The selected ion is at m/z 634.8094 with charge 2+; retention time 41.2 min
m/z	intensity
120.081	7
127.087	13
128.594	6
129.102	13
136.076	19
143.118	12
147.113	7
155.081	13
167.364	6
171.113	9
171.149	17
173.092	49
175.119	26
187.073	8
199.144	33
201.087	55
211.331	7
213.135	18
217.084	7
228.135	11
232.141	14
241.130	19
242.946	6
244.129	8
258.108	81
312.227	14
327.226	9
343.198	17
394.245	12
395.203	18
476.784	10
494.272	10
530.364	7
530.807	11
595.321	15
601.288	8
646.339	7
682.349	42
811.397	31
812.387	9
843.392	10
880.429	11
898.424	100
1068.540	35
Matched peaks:
m/z 175.119: y1
m/z 232.141: y2
m/z 395.203: y3
m/z 494.272: y4
m/z 595.321: y5
m/z 682.349: y6
m/z 811.397: y7
m/z 898.424: y8
m/z 1068.540: y10
m/z 201.087: b2
m/z 258.108: b3
m/z 880.429: y8-H2O
m/z 173.092: a2
m/z 143.118: int. GL-CO
m/z 171.113: int. GL
m/z 187.073: int. EG
m/z 136.076: Y immonium
ID: AEGLSESTVYGR
Match confidence: 99%
Modifications: none
Calculated mass: 1267.6044 Da
Precursor error: -0.2 ppm
Bonds covered: 10 of 11
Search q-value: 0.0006
From protein: Dynein heavy chain, cytoplasmic (PTSG_06350, F2UCN3)
Species: Salpingoeca rosetta
Observed mass: 1267.604 Da

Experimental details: Enzyme: trypsin.